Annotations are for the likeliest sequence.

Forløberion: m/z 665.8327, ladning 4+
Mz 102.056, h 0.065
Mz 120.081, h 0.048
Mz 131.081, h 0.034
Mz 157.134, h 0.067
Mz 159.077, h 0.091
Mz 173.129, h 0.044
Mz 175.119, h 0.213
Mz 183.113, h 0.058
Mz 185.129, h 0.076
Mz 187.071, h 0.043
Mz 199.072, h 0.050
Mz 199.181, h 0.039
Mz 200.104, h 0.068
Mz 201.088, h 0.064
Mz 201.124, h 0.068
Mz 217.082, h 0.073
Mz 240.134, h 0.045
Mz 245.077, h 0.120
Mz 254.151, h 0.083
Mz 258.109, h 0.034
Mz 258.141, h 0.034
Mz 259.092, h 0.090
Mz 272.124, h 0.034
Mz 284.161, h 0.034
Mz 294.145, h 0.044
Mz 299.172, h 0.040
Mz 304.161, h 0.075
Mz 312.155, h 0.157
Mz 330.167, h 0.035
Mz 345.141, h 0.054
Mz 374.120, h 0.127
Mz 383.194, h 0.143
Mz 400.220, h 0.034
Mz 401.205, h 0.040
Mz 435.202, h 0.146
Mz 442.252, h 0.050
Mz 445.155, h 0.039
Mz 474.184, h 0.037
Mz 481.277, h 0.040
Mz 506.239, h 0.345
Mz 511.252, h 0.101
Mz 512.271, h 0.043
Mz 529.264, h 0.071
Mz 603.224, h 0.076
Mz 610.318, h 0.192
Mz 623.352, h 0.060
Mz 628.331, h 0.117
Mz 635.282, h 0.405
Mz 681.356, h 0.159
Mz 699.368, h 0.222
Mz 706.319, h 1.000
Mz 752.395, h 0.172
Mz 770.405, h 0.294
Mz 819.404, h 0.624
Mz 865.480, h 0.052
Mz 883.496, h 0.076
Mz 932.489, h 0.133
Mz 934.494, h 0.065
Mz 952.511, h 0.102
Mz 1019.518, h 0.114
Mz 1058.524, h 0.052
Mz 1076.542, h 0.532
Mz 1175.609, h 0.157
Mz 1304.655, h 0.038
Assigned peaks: 175.119 -> y1, 304.161 -> y2, 435.202 -> y3, 506.239 -> y4, 635.282 -> y5, 706.319 -> y6, 819.404 -> y7, 932.489 -> y8, 1019.518 -> y9, 1076.542 -> y10, 1175.609 -> y11, 1304.655 -> y12, 217.082 -> b2, 330.167 -> b3, 401.205 -> b4, 529.264 -> b5, 628.331 -> b6, 699.368 -> b7, 770.405 -> b8, 883.496 -> b9, 1058.524 -> y10-H2O, 199.072 -> b2-H2O, 312.155 -> b3-H2O, 383.194 -> b4-H2O, 511.252 -> b5-H2O, 610.318 -> b6-H2O, 681.356 -> b7-H2O, 752.395 -> b8-H2O, 865.480 -> b9-H2O, 952.511 -> b10-H2O, 102.056 -> a1, 131.081 -> internal SA-CO, 157.134 -> internal IA-CO, 159.077 -> internal SA, 173.129 -> internal SI-CO, 183.113 -> internal SI-H2O, 185.129 -> internal IA, 187.071 -> internal AD, 200.104 -> internal AQ, 201.088 -> internal AE, 201.124 -> internal SI, 245.077 -> internal DE, 258.109 -> internal AAD, 259.092 -> internal EE, 272.124 -> internal AEA, 299.172 -> internal AQV, 345.141 -> internal SAAD, 374.120 -> internal DEE, 400.220 -> internal SIAQ, 445.155 -> internal ADEE
Rank 1: ESIAQVAAISAADEEVGSLIAEAMER
Match confidence: confident
Formula: C111H186N30O43S; Monoisotopic mass: 2659.3011 Da; Explained intensity: 91%; Bonds covered: 20 of 25

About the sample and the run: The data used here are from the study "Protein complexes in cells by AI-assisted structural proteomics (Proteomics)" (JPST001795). The sample was sourced from Bacillus subtilis subsp. subtilis str. 168. Sample conditions: strain: 168. The peptides result from digestion with trypsin. Which instrument? Q Exactive.